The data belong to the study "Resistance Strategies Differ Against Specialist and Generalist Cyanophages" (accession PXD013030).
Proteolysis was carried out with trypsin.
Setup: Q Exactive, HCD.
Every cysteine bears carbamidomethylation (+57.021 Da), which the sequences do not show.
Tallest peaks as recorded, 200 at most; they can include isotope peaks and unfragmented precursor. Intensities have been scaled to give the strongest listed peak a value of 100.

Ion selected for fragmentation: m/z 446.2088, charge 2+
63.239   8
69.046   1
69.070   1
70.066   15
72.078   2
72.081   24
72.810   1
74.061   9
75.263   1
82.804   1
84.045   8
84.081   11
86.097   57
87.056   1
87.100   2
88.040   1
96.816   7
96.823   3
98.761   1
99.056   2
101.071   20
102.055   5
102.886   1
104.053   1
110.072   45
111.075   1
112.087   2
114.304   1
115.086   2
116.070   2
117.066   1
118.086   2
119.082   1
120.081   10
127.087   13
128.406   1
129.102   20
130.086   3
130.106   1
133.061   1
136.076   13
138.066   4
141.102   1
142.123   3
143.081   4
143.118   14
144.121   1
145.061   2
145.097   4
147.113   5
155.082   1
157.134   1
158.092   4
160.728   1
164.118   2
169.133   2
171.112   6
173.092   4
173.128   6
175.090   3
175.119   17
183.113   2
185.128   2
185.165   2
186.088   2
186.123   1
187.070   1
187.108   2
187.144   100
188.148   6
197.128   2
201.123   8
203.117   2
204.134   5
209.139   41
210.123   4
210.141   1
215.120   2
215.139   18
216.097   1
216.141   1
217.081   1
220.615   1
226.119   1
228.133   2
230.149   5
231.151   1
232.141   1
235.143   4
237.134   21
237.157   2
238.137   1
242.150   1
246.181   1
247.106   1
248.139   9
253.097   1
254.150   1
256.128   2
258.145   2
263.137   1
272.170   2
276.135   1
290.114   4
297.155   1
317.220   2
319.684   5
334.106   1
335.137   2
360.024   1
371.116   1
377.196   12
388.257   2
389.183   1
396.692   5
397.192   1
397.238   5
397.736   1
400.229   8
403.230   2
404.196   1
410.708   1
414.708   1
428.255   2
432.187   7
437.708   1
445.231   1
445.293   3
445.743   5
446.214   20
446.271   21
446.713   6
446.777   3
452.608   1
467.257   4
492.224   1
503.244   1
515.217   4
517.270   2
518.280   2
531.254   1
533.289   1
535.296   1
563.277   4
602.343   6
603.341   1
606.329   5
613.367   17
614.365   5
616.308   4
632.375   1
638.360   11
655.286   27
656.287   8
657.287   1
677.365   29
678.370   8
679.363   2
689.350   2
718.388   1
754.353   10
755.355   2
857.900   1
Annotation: immonium H (110.072), a2 (209.139), y5 (655.286), immonium V (72.081), b2 (237.134), y1 (175.119), immonium Y (136.076), y3 (377.196), y6 (754.353), y5 13C (656.287), y1-NH3 (158.092), y6 13C (755.355), immonium R-NH3 (112.087), y5 13C2 (657.287), immonium D (88.040), a2 13C (210.141), b2 13C (238.137), y4 (492.224), immonium H 13C (111.075), immonium M (104.053)
Best hit: HVYDMAR, probability 95%
Precursor error: -4.3 ppm
Matched intensity: 25%
Backbone bonds with an ion: 5 of 6
Precursor neutral mass: 890.403 Da
Order taken from the database: M5-A6
Looks chimeric with: TIAAM(ox)AAVK/2 at m/z 446.25, with y1 (147.113), b2 (215.139), y2 (246.181), y3 (317.220), y4 (388.257), y6 (606.329), y7 (677.365)